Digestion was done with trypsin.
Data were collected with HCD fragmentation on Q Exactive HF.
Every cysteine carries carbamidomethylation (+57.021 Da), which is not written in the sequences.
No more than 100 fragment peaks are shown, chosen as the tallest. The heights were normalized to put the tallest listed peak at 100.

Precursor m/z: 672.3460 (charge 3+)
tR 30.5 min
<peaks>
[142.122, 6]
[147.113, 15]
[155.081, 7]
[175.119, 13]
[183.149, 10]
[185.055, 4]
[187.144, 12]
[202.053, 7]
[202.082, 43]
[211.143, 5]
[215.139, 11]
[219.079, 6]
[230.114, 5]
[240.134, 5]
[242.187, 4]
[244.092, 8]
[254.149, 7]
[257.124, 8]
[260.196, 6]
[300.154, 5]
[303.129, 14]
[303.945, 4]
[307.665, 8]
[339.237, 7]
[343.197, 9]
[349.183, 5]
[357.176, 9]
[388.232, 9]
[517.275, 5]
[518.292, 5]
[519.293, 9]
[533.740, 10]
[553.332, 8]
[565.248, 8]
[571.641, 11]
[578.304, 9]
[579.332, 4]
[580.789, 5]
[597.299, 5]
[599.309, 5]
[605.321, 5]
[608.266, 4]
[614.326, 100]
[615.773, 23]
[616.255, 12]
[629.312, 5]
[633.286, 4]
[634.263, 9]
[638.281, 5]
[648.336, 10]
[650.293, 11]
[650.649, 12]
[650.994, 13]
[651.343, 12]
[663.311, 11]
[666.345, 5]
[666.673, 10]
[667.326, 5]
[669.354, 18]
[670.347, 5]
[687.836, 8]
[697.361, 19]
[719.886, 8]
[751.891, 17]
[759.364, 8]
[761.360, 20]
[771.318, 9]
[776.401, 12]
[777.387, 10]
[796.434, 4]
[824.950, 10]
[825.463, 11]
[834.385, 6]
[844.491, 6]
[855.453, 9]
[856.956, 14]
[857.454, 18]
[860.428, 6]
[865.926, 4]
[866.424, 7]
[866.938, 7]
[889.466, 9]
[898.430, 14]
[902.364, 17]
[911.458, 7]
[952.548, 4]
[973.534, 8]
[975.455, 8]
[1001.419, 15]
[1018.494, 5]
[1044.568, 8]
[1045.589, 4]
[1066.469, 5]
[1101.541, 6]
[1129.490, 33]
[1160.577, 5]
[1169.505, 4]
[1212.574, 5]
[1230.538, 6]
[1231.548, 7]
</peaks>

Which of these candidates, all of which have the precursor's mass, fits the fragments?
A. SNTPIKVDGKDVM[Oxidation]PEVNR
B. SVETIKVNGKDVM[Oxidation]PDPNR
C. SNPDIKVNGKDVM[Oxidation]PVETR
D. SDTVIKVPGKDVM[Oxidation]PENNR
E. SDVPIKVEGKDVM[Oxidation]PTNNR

Option: A; peptide: SNTPIKVDGKDVM[Oxidation]PEVNR. Matched b and y ions by option: 17 for A, 1 for B, 2 for C, 2 for D and 2 for E.

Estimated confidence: near certain, 99%
Explained peaks: y1 175.119, y3 388.232, y4 517.275, y5 614.326, y5++ 307.665, y6 761.360, y7 860.428, y8 975.455, y10 1160.577, y10++ 580.789, y12++ 687.836, y13++ 751.891, y15++ 856.956, y15+++ 571.641, y16+++ 605.321, b2 202.082, b3 303.129, b8 855.453, b11++ 578.304, y5-NH3 597.299, y6-CH4SO 697.361, y7-CH4SO 796.434, y8-CH4SO 911.458, y13-CH4SO++ 719.886, y15-CH4SO++ 824.950, b2-NH3 185.055, prec-H2O+++ 666.345, prec-NH3+++ 666.673, PIK internal 339.237, KVD internal 343.197, PIKVD internal 553.332, y15++ M+1 857.454